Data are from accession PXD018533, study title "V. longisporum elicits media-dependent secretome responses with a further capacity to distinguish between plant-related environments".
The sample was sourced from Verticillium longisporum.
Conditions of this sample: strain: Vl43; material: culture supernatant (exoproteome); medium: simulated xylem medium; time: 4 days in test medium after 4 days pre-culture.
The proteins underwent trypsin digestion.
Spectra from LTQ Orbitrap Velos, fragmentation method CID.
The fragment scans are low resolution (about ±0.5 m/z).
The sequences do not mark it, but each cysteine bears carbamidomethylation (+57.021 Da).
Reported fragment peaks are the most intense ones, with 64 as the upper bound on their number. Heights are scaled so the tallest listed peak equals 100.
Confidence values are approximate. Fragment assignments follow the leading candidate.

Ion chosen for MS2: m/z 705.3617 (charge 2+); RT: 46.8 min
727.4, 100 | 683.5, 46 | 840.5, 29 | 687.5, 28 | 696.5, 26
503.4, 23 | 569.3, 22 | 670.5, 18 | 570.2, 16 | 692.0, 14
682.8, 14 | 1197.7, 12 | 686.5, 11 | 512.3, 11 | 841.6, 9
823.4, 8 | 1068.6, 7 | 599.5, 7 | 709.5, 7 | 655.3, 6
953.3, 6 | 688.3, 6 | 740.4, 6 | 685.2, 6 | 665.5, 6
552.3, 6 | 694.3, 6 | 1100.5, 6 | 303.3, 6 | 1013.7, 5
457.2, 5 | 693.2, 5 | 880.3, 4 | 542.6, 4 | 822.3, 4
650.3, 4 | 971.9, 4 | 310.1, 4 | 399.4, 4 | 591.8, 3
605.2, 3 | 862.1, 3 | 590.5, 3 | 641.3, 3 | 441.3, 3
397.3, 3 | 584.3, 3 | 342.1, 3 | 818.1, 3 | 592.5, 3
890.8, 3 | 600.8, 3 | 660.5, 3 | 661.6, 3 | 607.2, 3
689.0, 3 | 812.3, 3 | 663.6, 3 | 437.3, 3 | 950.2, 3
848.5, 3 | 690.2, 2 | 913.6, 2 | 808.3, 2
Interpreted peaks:
mz,ion
310.1,y2
397.3,y3
512.3,y4
569.3,y5
670.5,y6
727.4,y7
840.5,y8
1068.6,y10
1197.7,y11
342.1,b3
457.2,b4
683.5,b6
740.4,b7
1013.7,b10
709.5,y7-H2O
665.5,b6-H2O
696.5,prec-H2O 2+
Match: VLEN(+0.98)LLGTGDSYK
Match probability: 0.99
PTMs: deamidation on N4
Theoretical neutral mass: 1408.7086 Da
Mass error: +0.2 ppm
Bonds covered: 10 of 12
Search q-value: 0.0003
Observed mass: 1408.709 Da
Stretches of unproven order: V1-L2, Y12-K13